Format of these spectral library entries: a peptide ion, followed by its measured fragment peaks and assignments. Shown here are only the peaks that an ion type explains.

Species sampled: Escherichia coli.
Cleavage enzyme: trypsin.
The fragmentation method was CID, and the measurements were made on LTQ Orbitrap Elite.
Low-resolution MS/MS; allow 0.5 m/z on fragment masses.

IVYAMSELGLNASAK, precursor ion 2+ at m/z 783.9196
305.06 11% y3
376.27 16% y4 or b3
472.12 6% y5-H2O
473.21 7% y5-NH3
490.15 35% y5
603.21 30% y6
660.28 100% y7
665.23 10% b6
677.91 16% y13^2+
755.30 7% y8-H2O
756.29 16% y8-NH3
766.19 27% a7
773.31 39% y8
774.27 24% y8 iso1
794.15 10% b7
889.36 9% b8-H2O
907.29 50% b8
908.32 15% b8 iso1
946.37 7% b9-H2O
964.32 21% b9
989.41 40% y10
1077.30 22% b10
1120.40 20% y11
1191.36 15% y12 or b11
1262.46 25% b12
1349.52 14% b13
1354.51 18% y13
Confidence in the match: 0.99